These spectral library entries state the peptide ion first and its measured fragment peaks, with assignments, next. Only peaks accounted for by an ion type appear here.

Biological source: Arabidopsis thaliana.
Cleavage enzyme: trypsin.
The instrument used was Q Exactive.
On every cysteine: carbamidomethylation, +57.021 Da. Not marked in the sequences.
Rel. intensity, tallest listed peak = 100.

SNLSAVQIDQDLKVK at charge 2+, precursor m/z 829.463
(384.191) 13 <b4-H2O>
(487.360) 12 <y4>
(543.814) 8 <y9++>
(555.278) 8 <b6-NH3>
(602.389) 7 <y5>
(672.382) 15 <y12++>
(730.448) 16 <y6>
(845.472) 42 <y7>
(958.558) 45 <y8>
(1069.598) 21 <y9-NH3>
(1086.617) 71 <y9>
(1185.687) 84 <y10>
(1256.719) 49 <y11>
(1343.758) 100 <y12>
Estimated confidence: 0.99

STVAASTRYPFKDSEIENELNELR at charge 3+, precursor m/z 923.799
(531.289) 4 <y4>
(644.376) 6 <y5>
(704.343) 2 <b13-NH3++>
(712.870) 9 <b13++>
(756.382) 3 <b14++>
(773.412) 10 <y6>
(811.894) 2 <b15-H2O++>
(820.900) 8 <b15++>
(887.465) 20 <y7>
(917.793) 25 <p-H2O+++>
(937.472) 13 <b9>
(1016.505) 38 <y8>
(1127.066) 9 <y18++>
(1129.584) 24 <y9>
(1170.577) 37 <y19++>
(1181.599) 11 <b11>
(1206.098) 57 <y20++>
(1232.611) 28 <y21-H2O++>
(1241.615) 100 <b22++>
(1258.630) 5 <y10>
(1282.635) 7 <y22-NH3++>
(1291.152) 37 <y22++>
(1345.661) 30 <y11>
(1460.695) 27 <y12>
Estimated confidence: 0.99